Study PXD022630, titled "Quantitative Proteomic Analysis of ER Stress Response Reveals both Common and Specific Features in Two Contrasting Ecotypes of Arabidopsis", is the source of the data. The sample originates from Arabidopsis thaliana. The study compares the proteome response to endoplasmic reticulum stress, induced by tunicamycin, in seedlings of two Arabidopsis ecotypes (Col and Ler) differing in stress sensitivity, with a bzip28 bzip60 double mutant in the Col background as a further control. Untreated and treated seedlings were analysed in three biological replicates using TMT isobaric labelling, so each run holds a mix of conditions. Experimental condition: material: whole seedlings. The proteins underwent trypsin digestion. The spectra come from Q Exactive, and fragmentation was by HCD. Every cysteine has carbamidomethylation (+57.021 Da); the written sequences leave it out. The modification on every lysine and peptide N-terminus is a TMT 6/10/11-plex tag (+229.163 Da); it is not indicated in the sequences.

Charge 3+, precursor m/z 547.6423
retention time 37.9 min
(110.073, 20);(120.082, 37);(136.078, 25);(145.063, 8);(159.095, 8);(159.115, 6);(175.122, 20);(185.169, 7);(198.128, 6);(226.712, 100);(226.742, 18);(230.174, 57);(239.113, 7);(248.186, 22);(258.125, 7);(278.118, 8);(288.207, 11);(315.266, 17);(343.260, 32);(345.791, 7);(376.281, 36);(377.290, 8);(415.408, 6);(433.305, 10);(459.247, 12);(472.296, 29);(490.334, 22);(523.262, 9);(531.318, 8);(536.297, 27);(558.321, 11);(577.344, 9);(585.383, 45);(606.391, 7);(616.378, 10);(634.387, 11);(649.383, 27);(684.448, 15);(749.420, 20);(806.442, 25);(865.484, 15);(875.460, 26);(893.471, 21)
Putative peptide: IFGSDGSVITM(ox)LR
Reliability: 99%
Modified residues: oxidation on M11; Formula: C69[13C]4H122N17[15N]O22S; Monoisotopic mass: 1639.8806 Da; Intensity explained: 58%; Bond coverage: 10 of 12; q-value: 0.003; Neutral mass: 1639.905 Da; Stretches of unproven order: G3-S4, T10-M11
Matched peaks:
120.08 imm(F)
145.06 internal GS
175.12 y(1)
230.17 tag ion
288.21 y(2)
315.27 a(1)
343.26 b(1)
472.30 y(4)-CH4SO
490.33 b(2)
536.30 y(4)
585.38 y(5)-CH4SO
606.39 a(4)
616.38 b(4)-H2O
634.39 b(4)
649.38 y(5)
684.45 y(6)-CH4SO
749.42 b(5)
806.44 b(6)
865.48 a(7)
875.46 b(7)-H2O
893.47 b(7)